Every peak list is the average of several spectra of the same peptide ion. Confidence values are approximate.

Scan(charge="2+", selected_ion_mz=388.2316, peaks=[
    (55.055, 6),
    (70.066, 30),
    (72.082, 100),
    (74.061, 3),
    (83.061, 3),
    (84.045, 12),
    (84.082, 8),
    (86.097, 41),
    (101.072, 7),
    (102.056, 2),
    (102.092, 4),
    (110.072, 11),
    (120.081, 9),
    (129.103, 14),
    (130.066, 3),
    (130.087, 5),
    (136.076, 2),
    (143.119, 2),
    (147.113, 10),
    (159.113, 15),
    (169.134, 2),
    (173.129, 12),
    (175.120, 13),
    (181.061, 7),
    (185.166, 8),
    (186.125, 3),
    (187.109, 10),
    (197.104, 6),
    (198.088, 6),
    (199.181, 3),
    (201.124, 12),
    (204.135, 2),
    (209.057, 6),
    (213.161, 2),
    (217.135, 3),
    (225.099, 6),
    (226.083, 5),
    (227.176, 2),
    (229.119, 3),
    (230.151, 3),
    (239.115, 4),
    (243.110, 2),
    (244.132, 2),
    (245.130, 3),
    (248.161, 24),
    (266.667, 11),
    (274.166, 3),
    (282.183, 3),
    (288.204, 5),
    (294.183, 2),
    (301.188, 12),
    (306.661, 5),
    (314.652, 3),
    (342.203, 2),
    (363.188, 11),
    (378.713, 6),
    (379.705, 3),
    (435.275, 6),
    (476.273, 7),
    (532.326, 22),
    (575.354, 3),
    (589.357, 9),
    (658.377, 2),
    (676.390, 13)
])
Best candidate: VSLIDTK
Confidence in the match: very strong
Share of listed intensity explained: 55%
Bond coverage: 6 of 6
Stretches of unproven order: none
Annotation:
m/z 147.11: y1
m/z 248.16: y2
m/z 363.19: y3
m/z 476.27: y4
m/z 589.36: y5
m/z 676.39: y6
m/z 187.11: b2
m/z 129.10: y1-H2O
m/z 130.09: y1-NH3
m/z 230.15: y2-H2O
m/z 658.38: y6-H2O
m/z 282.18: b3-H2O
m/z 159.11: a2
m/z 173.13: internal SL-CO
m/z 199.18: internal LI-CO
m/z 201.12: internal SL
m/z 227.18: internal LI
m/z 229.12: internal ID
m/z 342.20: internal LID
m/z 72.08: Imm-V
m/z 74.06: Imm-T
m/z 84.08: Imm-K-NH3
m/z 86.10: Imm-L/I

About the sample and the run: Source organism: Escherichia coli. Spectra were acquired by HCD fragmentation.